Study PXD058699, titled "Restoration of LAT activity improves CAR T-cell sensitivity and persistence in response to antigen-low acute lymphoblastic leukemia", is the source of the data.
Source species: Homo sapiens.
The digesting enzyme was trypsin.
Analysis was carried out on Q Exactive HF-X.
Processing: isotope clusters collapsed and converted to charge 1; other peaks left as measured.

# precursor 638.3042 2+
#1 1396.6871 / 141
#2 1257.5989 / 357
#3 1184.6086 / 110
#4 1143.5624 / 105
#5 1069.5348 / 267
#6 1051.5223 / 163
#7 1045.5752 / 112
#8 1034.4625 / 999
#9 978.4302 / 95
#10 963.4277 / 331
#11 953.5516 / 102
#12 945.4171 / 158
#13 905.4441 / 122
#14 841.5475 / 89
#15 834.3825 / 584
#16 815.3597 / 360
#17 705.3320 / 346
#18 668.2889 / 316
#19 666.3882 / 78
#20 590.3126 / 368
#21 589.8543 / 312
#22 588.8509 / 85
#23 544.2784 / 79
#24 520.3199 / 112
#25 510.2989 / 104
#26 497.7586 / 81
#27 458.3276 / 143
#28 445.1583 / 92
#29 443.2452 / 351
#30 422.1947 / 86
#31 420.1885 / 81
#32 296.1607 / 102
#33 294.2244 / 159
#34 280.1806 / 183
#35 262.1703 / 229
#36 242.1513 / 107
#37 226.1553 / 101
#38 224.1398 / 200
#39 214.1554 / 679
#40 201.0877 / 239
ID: QIAEEDFYEK(+4.03)
Conf.: 0.99
Modifications: a SILAC label on K10
Elemental formula: C57H78[2H]4N12O21
Theoretical neutral mass: 1274.5969 Da
Mass error: -2.4 ppm
Backbone bonds with an ion: 6 of 9
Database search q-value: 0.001
Organism: Homo sapiens
Observed mass: 1274.594 Da
Order taken from the database: Q1-I2, E5-D6, E9-K10
Peak identities: 1034.46 -> y8, 214.16 -> a2, 834.38 -> y6, 590.31 -> y4, 815.36 -> b7-H2O, 443.25 -> y3, 963.43 -> y7, 668.29 -> b6-H2O, 201.09 -> internal AE, 262.17 -> y2-H2O, 224.14 -> b2-H2O, 280.18 -> y2, 945.42 -> y7-H2O, 242.15 -> b2, 296.16 -> b3-NH3, 978.43 -> b8-H2O, 445.16 -> internal AEED